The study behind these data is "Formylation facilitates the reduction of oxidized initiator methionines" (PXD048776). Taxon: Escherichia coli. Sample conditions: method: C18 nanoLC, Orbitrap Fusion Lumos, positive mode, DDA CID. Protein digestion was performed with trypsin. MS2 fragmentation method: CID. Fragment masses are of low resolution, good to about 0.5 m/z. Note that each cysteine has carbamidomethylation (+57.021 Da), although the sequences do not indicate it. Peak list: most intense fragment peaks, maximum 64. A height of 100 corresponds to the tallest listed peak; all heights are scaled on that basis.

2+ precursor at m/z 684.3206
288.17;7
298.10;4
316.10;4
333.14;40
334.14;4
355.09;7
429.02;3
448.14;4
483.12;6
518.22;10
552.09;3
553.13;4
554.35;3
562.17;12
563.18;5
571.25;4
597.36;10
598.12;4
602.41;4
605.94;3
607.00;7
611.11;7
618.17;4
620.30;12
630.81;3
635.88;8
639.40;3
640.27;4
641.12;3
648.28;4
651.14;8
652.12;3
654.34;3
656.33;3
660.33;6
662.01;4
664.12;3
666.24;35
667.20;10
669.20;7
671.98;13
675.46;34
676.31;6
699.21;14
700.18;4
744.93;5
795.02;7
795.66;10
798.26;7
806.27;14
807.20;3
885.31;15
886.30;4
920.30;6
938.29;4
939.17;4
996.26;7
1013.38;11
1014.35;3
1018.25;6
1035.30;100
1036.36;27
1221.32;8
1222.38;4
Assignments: b10 = 1035.30, y2 = 333.14, parent-H2O(2+) = 675.46, b10 13C = 1036.36, y7 = 885.31, y5 = 699.21, b8 = 806.27, y4 = 562.17, y8 = 1013.38, b10(2+) = 518.22, b7-H2O = 651.14, b11 = 1221.32, y8-NH3 = 996.26, y6 = 798.26, b7 = 669.20, b4 = 355.09, b9 = 920.30, b10-NH3 = 1018.25, b5 = 483.12, y4 13C = 563.18, y3 = 448.14, b6-NH3 = 553.13, y2-NH3 = 316.10, y5 13C = 700.18, y7 13C = 886.30, b11 13C = 1222.38, y8 13C = 1014.35, b6-H2O = 552.09, b8 13C = 807.20
Proposed peptide: PGAEQSVHNDWK 0.99
Molecular formula: C59H86N18O20 | Precursor mass error: +0.1 ppm | Neutral mass: 1366.627 Da